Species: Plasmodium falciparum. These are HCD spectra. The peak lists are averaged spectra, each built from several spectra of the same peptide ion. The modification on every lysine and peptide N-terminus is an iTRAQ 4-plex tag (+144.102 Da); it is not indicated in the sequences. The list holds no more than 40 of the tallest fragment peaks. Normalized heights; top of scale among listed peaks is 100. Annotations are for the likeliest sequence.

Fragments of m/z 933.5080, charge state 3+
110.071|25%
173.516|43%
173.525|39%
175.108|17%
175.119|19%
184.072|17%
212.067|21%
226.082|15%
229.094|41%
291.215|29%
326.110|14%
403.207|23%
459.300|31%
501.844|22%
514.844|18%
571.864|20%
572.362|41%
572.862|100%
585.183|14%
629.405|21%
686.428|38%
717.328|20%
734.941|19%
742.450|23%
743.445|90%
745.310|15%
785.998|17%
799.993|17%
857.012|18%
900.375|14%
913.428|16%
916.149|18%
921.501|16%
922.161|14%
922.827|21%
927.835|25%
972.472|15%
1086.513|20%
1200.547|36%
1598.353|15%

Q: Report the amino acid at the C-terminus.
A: Arginine, symbol R.

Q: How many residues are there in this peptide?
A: A total of 20 residues.

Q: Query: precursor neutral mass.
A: 2797.502 Da, from (m/z − 1.00728) × 3.

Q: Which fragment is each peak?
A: {"y1": 175.119, "internal NN": 229.094, "y3": 403.207, "b4(2+)": 459.300, "b6(2+)": 572.862, "b7(2+)": 629.405, "b8(2+)": 686.428, "b9-NH3(2+)": 734.941, "b9(2+)": 743.445, "b10(2+)": 799.993, "b11(2+)": 857.012, "precursor-NH3(3+)": 927.835, "y8": 972.472, "y9": 1086.513, "y10": 1200.547}

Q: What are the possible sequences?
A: KKNNININNINNNNNNINNR (prob. 99%)

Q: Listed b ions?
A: b4, b6, b7, b8, b9, b10 and b11.

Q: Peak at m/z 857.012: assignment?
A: The peak at m/z 857.012 comes from b11(2+), that is, the first 11 residues (KKNNININNIN), charge 2+.